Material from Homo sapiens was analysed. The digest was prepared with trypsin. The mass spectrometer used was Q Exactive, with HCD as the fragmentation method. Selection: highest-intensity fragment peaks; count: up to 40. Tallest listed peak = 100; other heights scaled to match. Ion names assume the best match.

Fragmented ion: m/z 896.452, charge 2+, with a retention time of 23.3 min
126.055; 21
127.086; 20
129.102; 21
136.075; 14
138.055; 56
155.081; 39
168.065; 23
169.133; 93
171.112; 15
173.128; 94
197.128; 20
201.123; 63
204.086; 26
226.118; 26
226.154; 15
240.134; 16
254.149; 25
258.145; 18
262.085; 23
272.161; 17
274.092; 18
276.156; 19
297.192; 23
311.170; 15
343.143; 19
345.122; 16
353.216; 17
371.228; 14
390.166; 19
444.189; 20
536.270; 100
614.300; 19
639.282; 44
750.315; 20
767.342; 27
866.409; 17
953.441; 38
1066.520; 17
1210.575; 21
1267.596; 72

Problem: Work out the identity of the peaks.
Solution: 127.086 is internal-GP-CO, 129.102 is y_1-H2O, 136.075 is imm. Y, 155.081 is internal-GP, 169.133 is internal-PV-CO, 171.112 is internal-VA, 173.128 is a_2, 197.128 is internal-PV, 201.123 is b_2, 226.118 is internal-AGP, 254.149 is b_3-H2O, 258.145 is y_2-H2O, 272.161 is b_3, 276.156 is y_2, 311.170 is b_4-H2O, 390.166 is internal-PYE, 536.270 is y_4, 639.282 is y_5, 750.315 is y_6-NH3, 767.342 is y_6, 866.409 is y_7, 953.441 is y_8, 1066.520 is y_9, 1210.575 is y_11, 1267.596 is y_12

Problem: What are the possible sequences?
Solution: TVAGPVGGSLSVQCPYEK (0.99)

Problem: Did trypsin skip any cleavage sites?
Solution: None present.

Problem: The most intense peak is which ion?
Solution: The peak at m/z 536.270 is the ion y_4, which here means the last 4 residues (PYEK), charge 1+.